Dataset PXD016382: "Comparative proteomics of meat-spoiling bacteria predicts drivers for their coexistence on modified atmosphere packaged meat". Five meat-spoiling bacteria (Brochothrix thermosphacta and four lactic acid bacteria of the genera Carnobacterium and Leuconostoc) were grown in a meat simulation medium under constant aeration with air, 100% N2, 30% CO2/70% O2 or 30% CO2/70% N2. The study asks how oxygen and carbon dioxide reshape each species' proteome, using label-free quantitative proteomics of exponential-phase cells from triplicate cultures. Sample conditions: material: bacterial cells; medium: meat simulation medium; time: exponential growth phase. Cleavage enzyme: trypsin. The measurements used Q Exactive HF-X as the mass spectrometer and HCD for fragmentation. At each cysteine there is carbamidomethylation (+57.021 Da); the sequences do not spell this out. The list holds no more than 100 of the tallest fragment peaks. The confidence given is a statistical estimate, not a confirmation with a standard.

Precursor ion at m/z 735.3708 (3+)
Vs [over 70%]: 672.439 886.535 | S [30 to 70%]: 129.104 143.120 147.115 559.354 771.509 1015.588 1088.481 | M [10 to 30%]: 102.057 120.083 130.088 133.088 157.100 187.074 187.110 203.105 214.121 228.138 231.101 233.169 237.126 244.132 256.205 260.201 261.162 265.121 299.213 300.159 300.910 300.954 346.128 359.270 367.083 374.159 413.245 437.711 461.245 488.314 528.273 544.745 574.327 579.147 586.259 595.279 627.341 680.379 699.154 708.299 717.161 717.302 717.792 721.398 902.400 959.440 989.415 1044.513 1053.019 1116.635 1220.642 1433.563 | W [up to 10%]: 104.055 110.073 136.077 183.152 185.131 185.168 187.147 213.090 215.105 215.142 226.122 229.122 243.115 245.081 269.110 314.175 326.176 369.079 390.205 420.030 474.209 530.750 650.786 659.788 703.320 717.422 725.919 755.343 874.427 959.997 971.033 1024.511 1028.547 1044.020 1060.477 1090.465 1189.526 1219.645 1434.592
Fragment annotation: {"147.115": "y1", "260.201": "y2", "359.270": "y3", "488.314": "y4", "559.354": "y5", "672.439": "y6", "771.509": "y7", "886.535": "y8", "1015.588": "y9", "1116.635": "y10", "1024.511": "y18(2+)", "1053.019": "y19(2+)", "157.100": "b2", "214.121": "b3", "755.343": "b7", "959.440": "b9", "1088.481": "b10", "544.745": "b10(2+)", "1189.526": "b11", "659.788": "b12(2+)", "717.302": "b13(2+)", "130.088": "y1-NH3", "1044.020": "y19-H2O(2+)", "1044.513": "y19-NH3(2+)", "586.259": "b11-H2O(2+)", "650.786": "b12-H2O(2+)", "708.299": "b13-H2O(2+)", "129.104": "a2", "185.131": "LA internal", "187.074": "GE internal", "187.110": "DV-CO internal", "203.105": "ET-CO internal", "213.090": "ET-H2O internal", "215.105": "DV internal", "228.138": "GGI internal", "229.122": "EV internal", "231.101": "ET internal", "245.081": "ED internal", "269.110": "MH internal", "300.159": "AEV internal", "314.175": "LAE internal", "346.128": "TED internal", "413.245": "VLAE internal", "102.057": "Imm-E", "104.055": "Imm-M", "110.073": "Imm-H", "120.083": "Imm-F"}
Proposed sequence: VGGIMHCFGETEDVLAEVLK (almost certain, 99%)
Modifications: only the fixed ones; Chemical formula: C96H154N24O31S2; Monoisotopic mass: 2203.0653 Da; Mass error: +11.4 ppm; Explained intensity: 61%; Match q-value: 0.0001; Measured neutral mass: 2203.091 Da